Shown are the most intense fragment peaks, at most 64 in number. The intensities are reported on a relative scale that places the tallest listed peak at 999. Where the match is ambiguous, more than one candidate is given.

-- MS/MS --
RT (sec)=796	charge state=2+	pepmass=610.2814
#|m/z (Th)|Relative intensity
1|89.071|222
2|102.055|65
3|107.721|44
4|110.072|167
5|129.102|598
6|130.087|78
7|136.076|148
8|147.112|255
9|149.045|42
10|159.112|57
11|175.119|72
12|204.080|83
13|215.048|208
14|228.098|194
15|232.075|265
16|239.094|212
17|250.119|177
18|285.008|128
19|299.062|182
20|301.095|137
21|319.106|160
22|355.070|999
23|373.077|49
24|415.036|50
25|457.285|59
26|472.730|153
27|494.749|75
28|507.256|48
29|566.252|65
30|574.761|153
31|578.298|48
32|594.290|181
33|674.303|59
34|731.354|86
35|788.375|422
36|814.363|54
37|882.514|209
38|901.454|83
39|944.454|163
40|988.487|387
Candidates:
#1 AC[+57.0215]SLGHSTC[+57.0215]VK, probability 99%
Modifications: carbamidomethylation on C2 and carbamidomethylation on C9
Monoisotopic mass: 1218.5485 Da
Matched intensity: 47%
Bond coverage: 8 of 10
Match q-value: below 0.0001
Protein match: Aminopeptidase N (A0A7M7QIJ2)
Protein positions: 696-706
Protein's organism: Nasonia vitripennis
Measured neutral mass: 1218.548 Da
Stretches of unproven order: T8-V10
What each peak is: Imm-H (110.072), y1-H2O (129.102), y1-NH3 (130.087), y1 (147.112), a2 (204.080), b2 (232.075), b3-H2O (301.095), b3 (319.106), y9^2+ (494.749), y4 (507.256), y10-NH3^2+ (566.252), y10^2+ (574.761), y5 (594.290), y6 (731.354), y7 (788.375), y8 (901.454), y9 (988.487)

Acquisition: The sample was obtained from Nasonia vitripennis. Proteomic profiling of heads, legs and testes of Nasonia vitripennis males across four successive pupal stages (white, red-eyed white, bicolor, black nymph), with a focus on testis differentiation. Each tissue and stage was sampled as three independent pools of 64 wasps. The digest was prepared with trypsin. Mass spectrometer used: Q Exactive HF.